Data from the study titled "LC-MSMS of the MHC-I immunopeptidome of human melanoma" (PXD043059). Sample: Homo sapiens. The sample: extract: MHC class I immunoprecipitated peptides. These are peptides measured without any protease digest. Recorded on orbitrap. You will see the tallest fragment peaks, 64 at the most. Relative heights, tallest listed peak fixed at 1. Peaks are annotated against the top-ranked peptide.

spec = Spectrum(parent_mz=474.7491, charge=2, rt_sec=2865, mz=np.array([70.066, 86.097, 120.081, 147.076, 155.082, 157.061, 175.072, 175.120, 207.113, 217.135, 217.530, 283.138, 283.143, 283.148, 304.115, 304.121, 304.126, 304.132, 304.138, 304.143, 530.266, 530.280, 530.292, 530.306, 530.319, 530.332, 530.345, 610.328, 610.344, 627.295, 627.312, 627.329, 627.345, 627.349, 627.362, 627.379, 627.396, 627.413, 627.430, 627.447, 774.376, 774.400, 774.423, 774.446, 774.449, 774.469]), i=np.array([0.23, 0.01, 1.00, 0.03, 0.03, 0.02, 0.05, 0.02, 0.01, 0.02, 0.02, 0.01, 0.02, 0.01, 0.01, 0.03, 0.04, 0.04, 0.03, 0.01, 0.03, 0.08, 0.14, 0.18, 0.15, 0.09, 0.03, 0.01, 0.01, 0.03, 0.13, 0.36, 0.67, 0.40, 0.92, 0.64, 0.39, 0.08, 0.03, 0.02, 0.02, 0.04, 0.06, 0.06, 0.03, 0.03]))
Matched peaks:
175.120  y1 +R
530.306  y6
627.362  y7 +P
774.423  y8 +F
175.072  b2 +SS
774.376  b9
610.328  y7-NH3
157.061  b2-H2O
304.126  b3-H2O
147.076  a2
155.082  int. PG
283.143  int. PGGA
70.066  Imm-P
86.097  Imm-L/I
120.081  Imm-F
Peptide candidates:
1. SSFPGGAIGR, highly likely, 90%
Theoretical neutral mass: 947.4825 Da
Intensity explained: 42%
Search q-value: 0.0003
Protein match: Cadherin EGF LAG seven-pass G-type receptor 2 (CELSR2, Q9HCU4)
Stretches of unproven order: G5-G9